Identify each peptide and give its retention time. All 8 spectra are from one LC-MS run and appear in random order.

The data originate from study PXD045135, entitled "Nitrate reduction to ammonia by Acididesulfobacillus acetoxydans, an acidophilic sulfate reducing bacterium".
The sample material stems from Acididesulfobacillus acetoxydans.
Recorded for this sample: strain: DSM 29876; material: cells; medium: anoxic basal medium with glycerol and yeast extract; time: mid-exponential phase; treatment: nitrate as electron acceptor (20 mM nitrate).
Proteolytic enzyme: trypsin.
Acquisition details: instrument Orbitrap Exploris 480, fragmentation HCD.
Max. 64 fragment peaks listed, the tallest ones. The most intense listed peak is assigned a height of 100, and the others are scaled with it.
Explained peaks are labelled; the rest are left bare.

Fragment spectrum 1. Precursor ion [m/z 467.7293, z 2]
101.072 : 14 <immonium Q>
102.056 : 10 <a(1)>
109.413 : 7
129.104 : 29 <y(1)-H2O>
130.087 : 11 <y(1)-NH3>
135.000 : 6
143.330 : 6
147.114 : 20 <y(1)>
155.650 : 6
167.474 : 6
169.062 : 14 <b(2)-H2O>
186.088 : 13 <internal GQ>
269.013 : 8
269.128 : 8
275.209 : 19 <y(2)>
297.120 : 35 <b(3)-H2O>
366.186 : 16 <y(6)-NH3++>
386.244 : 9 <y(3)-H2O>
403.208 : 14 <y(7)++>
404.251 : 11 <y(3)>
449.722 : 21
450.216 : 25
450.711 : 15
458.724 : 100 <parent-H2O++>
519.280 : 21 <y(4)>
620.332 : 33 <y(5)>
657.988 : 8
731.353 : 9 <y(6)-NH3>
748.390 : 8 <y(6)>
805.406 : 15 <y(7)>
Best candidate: EGQTDEKK [0.99]
Retention time: 5.0 min

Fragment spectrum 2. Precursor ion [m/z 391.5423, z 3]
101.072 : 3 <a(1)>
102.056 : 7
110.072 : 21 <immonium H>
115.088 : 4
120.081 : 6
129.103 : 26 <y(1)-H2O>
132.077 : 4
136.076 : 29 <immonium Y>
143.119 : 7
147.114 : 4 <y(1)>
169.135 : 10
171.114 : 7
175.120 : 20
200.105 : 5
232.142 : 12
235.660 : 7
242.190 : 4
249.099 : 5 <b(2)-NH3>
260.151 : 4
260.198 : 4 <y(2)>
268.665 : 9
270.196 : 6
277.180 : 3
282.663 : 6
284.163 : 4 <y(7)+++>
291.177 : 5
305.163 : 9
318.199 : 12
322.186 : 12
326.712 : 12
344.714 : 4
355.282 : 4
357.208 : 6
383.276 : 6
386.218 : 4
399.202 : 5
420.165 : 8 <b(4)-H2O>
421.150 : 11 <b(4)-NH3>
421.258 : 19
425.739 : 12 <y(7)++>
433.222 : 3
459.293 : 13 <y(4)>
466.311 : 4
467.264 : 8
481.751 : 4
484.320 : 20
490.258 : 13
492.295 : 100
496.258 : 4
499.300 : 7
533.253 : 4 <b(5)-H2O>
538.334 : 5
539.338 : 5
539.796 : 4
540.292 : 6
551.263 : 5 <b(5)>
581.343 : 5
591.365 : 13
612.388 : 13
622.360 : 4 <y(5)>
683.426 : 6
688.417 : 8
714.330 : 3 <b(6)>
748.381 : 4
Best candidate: QHGDLYAQLK [0.99]
Probable second peptide in the scan: LKNQPVAVFR, charge 3, m/z 391.24; its peaks: 175.120 = y(1), 242.190 = b(2), 421.258 = y(3), 492.295 = y(4), 581.343 = b(5), 591.365 = y(5), 688.417 = y(6)
Retention time: 13.6 min

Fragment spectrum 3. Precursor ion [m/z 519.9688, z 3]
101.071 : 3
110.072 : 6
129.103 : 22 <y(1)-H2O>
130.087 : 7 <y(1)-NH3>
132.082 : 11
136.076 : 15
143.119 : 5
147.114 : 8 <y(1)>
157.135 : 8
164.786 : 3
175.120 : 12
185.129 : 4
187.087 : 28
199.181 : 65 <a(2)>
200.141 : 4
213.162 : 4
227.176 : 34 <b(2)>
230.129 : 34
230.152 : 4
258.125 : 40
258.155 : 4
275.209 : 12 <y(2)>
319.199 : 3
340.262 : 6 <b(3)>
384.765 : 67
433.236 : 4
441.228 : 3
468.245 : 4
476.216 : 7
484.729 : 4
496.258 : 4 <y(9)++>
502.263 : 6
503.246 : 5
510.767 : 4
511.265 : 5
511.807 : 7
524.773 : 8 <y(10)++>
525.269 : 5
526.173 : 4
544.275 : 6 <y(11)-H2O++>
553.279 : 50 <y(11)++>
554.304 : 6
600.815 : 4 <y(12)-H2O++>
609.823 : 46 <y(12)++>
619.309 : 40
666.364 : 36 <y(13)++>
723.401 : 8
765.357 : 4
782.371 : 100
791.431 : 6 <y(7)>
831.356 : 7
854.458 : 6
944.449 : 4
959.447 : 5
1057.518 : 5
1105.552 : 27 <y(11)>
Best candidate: LLIIGGAEDKTGDKK [0.99]
Retention time: 13.7 min

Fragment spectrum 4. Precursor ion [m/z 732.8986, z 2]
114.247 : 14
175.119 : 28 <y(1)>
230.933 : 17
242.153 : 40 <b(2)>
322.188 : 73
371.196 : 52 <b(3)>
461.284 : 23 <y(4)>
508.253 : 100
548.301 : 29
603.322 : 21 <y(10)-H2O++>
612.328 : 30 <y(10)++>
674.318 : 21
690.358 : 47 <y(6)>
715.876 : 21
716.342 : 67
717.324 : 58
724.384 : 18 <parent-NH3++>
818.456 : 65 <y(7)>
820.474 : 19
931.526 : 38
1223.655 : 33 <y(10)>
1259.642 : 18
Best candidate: LQEYIKNDKTGR [0.99]
Retention time: 6.9 min

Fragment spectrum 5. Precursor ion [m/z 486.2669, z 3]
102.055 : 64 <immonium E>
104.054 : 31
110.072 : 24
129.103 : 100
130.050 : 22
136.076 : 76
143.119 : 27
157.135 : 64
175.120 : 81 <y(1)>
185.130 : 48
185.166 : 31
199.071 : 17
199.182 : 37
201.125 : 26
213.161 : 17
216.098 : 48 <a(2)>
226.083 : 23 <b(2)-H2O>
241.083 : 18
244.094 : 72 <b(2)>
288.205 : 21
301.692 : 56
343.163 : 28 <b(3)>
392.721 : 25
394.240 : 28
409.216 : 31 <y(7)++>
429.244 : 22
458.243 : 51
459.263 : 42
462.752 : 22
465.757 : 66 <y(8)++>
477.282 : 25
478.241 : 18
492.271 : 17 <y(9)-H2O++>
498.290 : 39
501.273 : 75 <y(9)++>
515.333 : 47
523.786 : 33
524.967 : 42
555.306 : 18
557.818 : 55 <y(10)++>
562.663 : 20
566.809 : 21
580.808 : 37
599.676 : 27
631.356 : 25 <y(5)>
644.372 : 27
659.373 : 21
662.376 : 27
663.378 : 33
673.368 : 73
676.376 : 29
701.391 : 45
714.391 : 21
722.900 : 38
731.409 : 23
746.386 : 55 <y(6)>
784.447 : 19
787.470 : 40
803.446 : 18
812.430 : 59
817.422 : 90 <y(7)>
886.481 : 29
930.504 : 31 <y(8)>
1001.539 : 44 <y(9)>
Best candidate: NEVLALADEQAKR [0.99]
Retention time: 18.3 min

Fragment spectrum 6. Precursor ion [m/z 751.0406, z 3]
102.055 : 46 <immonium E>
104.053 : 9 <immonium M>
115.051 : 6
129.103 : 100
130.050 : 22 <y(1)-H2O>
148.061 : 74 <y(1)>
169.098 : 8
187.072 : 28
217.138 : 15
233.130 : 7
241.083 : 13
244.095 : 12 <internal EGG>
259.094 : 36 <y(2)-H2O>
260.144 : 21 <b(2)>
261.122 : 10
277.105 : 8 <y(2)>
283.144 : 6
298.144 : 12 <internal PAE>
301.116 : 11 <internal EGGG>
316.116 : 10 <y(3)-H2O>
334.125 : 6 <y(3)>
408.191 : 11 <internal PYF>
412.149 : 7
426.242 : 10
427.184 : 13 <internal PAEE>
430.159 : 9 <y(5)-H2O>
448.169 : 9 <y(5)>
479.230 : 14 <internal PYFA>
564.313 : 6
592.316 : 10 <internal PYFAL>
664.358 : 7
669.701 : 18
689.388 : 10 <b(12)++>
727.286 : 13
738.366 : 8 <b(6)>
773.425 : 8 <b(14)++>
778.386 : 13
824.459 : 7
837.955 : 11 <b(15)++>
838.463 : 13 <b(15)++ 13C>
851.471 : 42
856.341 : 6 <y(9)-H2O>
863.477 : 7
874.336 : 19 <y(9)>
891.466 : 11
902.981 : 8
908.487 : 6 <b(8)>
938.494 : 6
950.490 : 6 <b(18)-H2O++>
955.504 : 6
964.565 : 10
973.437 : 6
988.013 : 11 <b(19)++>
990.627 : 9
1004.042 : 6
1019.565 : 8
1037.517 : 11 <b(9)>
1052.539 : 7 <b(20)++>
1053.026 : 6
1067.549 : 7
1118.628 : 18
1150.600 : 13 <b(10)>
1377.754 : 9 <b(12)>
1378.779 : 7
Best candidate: MKPYFALGELKVPAEEGGGEE [0.99]
Retention time: 31.1 min

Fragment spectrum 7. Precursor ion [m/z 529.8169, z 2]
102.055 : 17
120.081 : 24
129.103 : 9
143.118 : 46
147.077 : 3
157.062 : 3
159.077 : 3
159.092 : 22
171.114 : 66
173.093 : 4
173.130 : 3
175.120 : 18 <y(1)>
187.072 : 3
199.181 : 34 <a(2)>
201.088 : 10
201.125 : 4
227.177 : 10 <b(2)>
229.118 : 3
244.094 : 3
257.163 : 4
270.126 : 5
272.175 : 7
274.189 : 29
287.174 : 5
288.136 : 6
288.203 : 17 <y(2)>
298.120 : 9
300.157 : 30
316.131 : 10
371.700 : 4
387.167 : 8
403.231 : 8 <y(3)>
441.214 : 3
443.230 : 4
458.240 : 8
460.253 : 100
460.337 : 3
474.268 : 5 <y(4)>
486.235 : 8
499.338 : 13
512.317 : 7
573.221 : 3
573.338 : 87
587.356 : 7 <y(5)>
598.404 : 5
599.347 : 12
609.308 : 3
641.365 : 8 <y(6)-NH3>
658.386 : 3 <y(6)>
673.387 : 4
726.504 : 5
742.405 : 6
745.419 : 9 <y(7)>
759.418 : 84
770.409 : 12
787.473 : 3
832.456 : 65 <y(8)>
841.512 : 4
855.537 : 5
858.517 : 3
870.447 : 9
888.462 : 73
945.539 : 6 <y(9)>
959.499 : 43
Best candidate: IISSAIADLR [0.99]
Probable second peptide in the scan: VAEWIGEVR, charge 2, m/z 529.79; its peaks: 171.114 = b(2), 274.189 = y(2), 300.157 = b(3), 460.253 = y(4), 486.235 = b(4), 573.338 = y(5), 759.418 = y(6), 888.462 = y(7), 959.499 = y(8)
Retention time: 23.7 min

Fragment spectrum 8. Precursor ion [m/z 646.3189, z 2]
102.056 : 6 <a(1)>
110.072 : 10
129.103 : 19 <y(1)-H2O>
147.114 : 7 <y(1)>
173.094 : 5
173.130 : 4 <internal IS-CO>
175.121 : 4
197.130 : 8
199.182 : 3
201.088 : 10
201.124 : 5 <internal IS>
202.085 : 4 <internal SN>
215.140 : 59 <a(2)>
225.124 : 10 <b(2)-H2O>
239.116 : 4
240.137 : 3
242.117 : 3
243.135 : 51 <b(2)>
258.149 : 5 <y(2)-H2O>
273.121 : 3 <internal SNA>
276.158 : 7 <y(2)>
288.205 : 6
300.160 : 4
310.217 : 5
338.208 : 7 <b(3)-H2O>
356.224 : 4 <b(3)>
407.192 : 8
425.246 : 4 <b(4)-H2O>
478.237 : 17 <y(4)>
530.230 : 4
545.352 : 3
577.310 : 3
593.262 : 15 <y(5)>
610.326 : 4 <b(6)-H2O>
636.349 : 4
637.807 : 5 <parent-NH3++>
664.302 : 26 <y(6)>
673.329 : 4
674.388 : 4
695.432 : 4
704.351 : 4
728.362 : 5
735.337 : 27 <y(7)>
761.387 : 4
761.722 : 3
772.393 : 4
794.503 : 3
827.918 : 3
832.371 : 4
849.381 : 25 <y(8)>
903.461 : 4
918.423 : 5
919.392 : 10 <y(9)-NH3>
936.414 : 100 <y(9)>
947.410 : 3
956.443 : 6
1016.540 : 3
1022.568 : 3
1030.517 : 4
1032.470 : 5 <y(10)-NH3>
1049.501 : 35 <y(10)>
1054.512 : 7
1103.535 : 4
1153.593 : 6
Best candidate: ELISNAADAMEK [0.99]
Retention time: 20.2 min